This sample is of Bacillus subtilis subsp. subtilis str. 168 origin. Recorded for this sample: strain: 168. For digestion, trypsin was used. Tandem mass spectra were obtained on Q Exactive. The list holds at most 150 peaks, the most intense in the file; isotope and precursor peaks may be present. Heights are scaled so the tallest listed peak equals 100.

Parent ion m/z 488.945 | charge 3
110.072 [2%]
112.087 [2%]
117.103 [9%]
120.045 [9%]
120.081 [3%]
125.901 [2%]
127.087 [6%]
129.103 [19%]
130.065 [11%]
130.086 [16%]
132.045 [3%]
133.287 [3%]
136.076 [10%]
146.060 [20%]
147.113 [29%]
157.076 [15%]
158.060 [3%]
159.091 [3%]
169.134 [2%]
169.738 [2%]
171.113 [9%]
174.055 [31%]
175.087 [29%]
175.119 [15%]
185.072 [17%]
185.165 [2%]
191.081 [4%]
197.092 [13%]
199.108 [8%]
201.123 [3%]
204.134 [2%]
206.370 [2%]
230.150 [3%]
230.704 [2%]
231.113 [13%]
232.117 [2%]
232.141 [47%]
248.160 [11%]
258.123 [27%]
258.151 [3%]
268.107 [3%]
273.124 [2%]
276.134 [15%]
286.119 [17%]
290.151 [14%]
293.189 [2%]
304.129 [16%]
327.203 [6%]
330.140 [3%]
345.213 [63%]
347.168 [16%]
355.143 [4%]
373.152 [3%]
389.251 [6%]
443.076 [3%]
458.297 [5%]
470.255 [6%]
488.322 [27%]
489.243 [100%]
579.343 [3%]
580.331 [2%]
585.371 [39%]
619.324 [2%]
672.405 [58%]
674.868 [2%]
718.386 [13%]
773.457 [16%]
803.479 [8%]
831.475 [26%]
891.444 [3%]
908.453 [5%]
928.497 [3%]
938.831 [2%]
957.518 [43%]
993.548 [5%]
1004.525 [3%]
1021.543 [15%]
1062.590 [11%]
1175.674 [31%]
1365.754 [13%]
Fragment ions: 112.087 R-17 immonium; 129.103 y1-18; 130.086 y1-17; 136.076 Y immonium; 147.113 y1; 159.091 W immonium; 230.150 y2-18; 248.160 y2; 290.151 b2; 327.203 y3-18; 345.213 y3; 458.297 y4; 579.343 y10-18^2; 674.868 y11-17^2; 891.444 b7-17; 908.453 b7; 1062.590 y9; 1175.674 y10; 1365.754 y11
Proposed peptides:
- VW(kyn)IYRGEVLPTK	fairly high
PTMs: oxidation to kynurenine on W2 | Chemical formula: C69H109N17O18 | Bond coverage: 8 of 11 | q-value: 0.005 | Protein: Small ribosomal subunit protein uS3 (rpsC, P21465) | Location: 199-210 | Order not fixed by the main ion series: Y4-E7